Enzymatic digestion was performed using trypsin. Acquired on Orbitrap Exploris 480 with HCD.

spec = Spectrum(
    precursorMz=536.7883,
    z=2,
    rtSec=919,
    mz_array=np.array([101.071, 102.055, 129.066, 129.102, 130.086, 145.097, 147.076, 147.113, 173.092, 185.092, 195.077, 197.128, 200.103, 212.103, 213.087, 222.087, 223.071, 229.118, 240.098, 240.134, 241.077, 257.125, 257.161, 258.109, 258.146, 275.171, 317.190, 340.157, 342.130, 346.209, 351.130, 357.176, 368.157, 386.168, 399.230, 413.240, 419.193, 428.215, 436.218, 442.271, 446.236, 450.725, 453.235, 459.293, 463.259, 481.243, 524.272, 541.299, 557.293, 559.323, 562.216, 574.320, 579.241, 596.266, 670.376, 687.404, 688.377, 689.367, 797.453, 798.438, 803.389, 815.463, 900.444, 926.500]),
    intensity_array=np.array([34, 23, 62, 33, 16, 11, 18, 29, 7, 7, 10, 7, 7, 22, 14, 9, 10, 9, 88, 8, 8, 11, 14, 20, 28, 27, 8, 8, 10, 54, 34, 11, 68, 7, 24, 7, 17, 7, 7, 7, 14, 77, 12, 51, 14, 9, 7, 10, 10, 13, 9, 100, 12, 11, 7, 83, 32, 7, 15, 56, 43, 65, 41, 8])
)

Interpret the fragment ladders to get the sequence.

Converting the precursor at m/z 536.7883 (2+) to neutral mass gives 1071.562 Da.

In the y series, reading runs from the C-terminus and begins at water plus a proton (19.018):
y1 147.113: +128.095 = K
y2 275.171: +128.058 = Q
y3 346.209: +71.038 = A
y4 459.293: +113.084 = L/I
y5 574.320: +115.027 = D
y6 687.404: +113.084 = L/I
y7 815.463: +128.059 = Q
What is left from the last y ion to MH+: 257.11 = possibly A + W, or E + Q (order not shown)

The b series is read from the N-terminus and starts from a proton (1.007):
b2 258.109: +257.102 = possibly A + W, or E + Q (order not shown)
b3 386.168: +128.059 = Q

Partial sequence: <gap 257.102>QLDLAQK. L is written for L/I.

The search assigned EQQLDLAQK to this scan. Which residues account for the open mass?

EQ weighs 257.101, for the gap of 257.102.
Calculated mass 1071.556 Da; observed 1071.562 Da.

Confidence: 99%
Assignments: Q immonium at 101.071, a1 at 102.055, y1-H2O at 129.102, y1-NH3 at 130.086, y1 at 147.113, int(AQ) at 200.103, int(LD) at 229.118, b2-H2O at 240.098, int(QQ) at 257.125, y2-H2O at 257.161, b2 at 258.109, y2-NH3 at 258.146, y2 at 275.171, y3 at 346.209, int(QLD) at 357.176, b3-H2O at 368.157, b3 at 386.168, y7-H2O++ at 399.230, int(LDLA) at 413.240, int(DLAQ) at 428.215, y4-NH3 at 442.271, y4 at 459.293, y8-H2O++ at 463.259, b4-H2O at 481.243, y5-NH3 at 557.293, y5 at 574.320, b5-H2O at 596.266, y6-NH3 at 670.376, y6 at 687.404, y7-H2O at 797.453, y7-NH3 at 798.438, y7 at 815.463, y8-NH3 at 926.500
Probably mixed in: ATPDELEAAR [z=2] - b2 at 173.092, y4 at 446.236, y5 at 559.323, y7 at 803.389, y8 at 900.444